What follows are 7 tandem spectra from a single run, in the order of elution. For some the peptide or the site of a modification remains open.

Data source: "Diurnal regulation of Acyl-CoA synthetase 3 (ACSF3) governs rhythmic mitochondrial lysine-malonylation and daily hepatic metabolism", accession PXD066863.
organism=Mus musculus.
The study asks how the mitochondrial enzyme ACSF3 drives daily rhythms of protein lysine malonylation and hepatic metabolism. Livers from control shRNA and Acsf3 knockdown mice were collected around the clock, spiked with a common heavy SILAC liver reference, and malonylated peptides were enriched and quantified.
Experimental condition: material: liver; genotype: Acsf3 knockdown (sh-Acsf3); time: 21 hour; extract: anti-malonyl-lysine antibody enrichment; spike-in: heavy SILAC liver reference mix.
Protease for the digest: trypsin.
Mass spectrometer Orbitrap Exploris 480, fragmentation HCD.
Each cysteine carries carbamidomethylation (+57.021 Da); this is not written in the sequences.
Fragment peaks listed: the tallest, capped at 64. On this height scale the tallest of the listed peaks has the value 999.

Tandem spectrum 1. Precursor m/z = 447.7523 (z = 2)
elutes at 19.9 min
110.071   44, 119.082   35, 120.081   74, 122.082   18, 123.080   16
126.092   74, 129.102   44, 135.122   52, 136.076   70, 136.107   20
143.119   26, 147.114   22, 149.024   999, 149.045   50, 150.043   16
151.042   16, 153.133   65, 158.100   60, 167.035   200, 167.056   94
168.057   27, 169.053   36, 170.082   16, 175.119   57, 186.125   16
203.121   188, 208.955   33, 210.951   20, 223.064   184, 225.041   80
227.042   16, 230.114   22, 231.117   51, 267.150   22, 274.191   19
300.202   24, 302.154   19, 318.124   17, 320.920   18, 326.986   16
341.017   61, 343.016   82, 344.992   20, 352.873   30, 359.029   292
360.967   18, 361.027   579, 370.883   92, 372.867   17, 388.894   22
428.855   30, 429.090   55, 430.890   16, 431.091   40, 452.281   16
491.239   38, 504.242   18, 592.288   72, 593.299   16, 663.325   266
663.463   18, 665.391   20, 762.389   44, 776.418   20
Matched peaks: no ion series assigned
Possible peptides: unassigned
Observed mass: 893.490 Da

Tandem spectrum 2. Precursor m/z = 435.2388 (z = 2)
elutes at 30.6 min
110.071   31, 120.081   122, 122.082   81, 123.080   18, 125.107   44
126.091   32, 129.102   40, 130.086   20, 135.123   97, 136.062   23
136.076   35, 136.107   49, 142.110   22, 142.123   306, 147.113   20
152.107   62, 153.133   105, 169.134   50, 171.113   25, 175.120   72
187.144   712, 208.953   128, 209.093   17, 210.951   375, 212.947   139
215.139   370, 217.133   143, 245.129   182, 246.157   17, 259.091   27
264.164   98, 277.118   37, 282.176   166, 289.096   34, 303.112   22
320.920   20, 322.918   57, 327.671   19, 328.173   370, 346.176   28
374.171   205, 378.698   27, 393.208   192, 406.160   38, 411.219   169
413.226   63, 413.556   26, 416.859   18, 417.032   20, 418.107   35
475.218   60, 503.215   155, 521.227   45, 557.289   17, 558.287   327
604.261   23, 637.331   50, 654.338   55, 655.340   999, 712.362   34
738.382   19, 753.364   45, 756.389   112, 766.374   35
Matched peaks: 153.133 [y1 +K(+6.02)], 282.176 [y2 +E], 411.219 [y3 +E], 558.287 [y4 +F], 655.340 [y5 +P], 328.173 [y5^2], 756.389 [y6 +T], 378.698 [y6^2], 215.139 [b2 +IT], 135.123 [y1-H2O], 136.107 [y1-NH3], 264.164 [y2-H2O], 393.208 [y3-H2O], 637.331 [y5-H2O], 738.382 [y6-H2O], 187.144 [a2], 217.133 [int(PF-CO)], 245.129 [int(PF)], 259.091 [int(EE)], 277.118 [int(FE)], 346.176 [int(TPF)], 374.171 [int(PFE)], 406.160 [int(FEE)], 475.218 [int(TPFE)], 503.215 [int(PFEE)], 120.081 [F immonium]
Possible peptides:
1. ITPFEEK(+6.02) (prob. 0.99)
Bond coverage: 6 of 6; Observed mass: 868.463 Da

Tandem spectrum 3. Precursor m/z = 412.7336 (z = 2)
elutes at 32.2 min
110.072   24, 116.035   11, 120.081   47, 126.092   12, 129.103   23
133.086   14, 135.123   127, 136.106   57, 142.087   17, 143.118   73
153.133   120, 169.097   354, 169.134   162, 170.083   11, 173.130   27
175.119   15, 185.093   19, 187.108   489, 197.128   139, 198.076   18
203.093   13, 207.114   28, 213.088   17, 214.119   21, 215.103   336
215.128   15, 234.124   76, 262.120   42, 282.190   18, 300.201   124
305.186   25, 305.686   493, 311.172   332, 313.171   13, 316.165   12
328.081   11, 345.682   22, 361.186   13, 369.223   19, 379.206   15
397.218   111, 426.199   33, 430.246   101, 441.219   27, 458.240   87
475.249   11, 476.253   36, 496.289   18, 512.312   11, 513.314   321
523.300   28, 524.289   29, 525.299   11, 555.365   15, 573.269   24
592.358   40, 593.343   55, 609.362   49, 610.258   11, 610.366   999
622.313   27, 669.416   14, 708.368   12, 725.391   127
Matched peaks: 153.133 [y1 +K(+6.02)], 300.201 [y2 +F], 513.314 [y4 +VN], 610.366 [y5 +P], 305.686 [y5^2], 725.391 [y6 +D], 215.103 [b2 +VD], 135.123 [y1-H2O], 136.106 [y1-NH3], 282.190 [y2-H2O], 397.218 [y3-NH3], 496.289 [y4-NH3], 593.343 [y5-NH3], 708.368 [y6-NH3], 187.108 [a2], 169.134 [int(PV-CO)], 185.093 [int(DP-CO)], 197.128 [int(PV)], 213.088 [int(DP)], 214.119 [int(VN)], 234.124 [int(NF-CO)], 262.120 [int(NF)], 311.172 [int(PVN)], 361.186 [int(VNF)], 426.199 [int(DPVN)], 458.240 [int(PVNF)], 120.081 [F immonium]
Possible peptides:
1. VDPVNFK(+6.02) (prob. 0.99)
Bond coverage: 5 of 6; Observed mass: 823.453 Da

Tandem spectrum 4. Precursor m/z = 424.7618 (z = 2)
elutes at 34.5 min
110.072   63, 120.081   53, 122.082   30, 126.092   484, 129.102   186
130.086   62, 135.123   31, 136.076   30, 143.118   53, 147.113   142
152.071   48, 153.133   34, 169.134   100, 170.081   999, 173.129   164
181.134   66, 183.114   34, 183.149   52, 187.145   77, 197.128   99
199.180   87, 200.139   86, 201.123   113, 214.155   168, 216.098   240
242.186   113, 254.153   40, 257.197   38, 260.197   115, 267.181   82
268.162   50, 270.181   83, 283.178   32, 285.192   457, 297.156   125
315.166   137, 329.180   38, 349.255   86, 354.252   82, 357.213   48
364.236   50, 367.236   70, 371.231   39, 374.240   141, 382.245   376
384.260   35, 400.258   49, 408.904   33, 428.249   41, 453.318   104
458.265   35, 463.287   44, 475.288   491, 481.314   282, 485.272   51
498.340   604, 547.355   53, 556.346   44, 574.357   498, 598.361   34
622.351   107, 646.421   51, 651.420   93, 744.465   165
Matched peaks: no ion series assigned
Possible peptides: unknown
Observed mass: 847.509 Da

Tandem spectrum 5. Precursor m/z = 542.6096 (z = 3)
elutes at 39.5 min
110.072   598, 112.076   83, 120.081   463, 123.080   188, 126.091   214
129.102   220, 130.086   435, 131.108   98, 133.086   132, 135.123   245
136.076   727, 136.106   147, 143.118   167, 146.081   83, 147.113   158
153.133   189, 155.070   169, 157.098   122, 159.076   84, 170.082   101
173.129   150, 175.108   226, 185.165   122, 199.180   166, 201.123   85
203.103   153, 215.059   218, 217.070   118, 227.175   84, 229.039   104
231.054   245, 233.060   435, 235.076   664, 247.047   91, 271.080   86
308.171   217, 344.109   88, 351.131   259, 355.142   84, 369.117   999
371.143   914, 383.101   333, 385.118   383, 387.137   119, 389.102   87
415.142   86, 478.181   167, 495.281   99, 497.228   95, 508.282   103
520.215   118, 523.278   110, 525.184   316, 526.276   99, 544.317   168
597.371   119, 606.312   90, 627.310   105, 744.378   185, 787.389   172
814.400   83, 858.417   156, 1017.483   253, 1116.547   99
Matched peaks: 153.133 [y1 +K(+6.02)], 495.281 [y4 +DNL], 787.389 [y6 +YE], 1017.483 [y8 +TE], 1116.547 [y9 +V], 627.310 [y10^2 +H], 203.103 [b2 +TT], 135.123 [y1-H2O], 136.106 [y1-NH3], 606.312 [y5-H2O], 175.108 [a2], 308.171 [int(GLH)], 110.072 [H immonium], 136.076 [Y immonium]
Possible peptides:
1. TTGLHVTEYEDNLK(+6.02) (prob. 0.90)
Bond coverage: 7 of 13; Observed mass: 1624.807 Da

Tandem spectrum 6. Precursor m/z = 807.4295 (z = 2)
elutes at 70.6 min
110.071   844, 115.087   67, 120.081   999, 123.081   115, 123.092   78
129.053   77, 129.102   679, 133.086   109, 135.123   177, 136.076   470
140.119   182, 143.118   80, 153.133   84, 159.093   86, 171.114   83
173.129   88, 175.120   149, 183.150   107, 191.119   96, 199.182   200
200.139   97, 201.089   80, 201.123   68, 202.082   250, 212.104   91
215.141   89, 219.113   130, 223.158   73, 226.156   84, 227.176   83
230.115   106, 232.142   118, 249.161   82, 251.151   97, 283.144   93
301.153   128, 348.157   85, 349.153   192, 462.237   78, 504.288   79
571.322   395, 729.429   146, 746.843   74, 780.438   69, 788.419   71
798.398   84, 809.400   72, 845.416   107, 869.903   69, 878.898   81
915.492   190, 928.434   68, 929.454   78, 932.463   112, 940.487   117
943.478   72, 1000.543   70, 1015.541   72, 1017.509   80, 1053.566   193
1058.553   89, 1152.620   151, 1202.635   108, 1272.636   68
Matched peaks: 153.133 [y1 +K(+6.02)], 504.288 [y4 +HDV], 780.438 [y6 +YL], 1053.566 [y8 +LC], 1152.620 [y9 +V], 202.082 [b2 +SN], 349.153 [b3 +F], 462.237 [b4 +L], 135.123 [y1-H2O], 110.071 [H immonium], 120.081 [F immonium], 136.076 [Y immonium]
Possible peptides:
1. SNFLVLCYLHDVK(+6.02) (prob. 0.70)
2. none of these (prob. 0.30)
Observed mass: 1612.844 Da

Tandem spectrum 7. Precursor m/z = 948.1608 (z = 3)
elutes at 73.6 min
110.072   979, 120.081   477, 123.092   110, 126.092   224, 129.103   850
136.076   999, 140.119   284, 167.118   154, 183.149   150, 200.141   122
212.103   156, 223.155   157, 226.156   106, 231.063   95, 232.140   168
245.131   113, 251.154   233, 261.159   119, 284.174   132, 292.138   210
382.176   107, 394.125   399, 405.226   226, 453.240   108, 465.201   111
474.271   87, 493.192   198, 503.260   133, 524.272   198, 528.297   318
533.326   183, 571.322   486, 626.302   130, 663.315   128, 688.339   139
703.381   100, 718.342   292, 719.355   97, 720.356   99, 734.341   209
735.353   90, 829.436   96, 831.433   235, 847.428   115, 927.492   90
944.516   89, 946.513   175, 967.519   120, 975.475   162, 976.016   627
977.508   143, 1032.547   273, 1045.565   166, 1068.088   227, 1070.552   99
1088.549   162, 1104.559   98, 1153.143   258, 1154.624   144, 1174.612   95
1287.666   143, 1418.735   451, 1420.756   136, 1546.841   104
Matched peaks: 261.159 [y3 +GGK], 503.260 [y5 +NQ], 718.342 [y7 +SQ], 831.433 [y8 +L], 944.516 [y9 +L], 1045.565 [y10 +T], 1174.612 [y11 +E], 1418.735 [y13 +PF], 1546.841 [y14 +K], 927.492 [y17^2 +GHL], 976.016 [y18^2 +P], 1032.547 [y19^2 +L], 1068.088 [y20^2 +A], 231.063 [b2 +N(+0.98)D], 394.125 [b3 +Y], 493.192 [b4 +V], 129.103 [y1-H2O], 967.519 [y18-NH3^2], 465.201 [a4], 226.156 [int(KP)], 245.131 [int(PF)], 405.226 [int(LPGH)], 110.072 [H immonium], 120.081 [F immonium], 136.076 [Y immonium]
Possible peptides:
1. N(+0.98)DYVK(+86.00)ALPGHLKPFETLLSQNQGGK as its M+1 isotope (prob. 0.90)
Bond coverage: 16 of 24; Observed mass: 2841.461 Da (M+1 peak)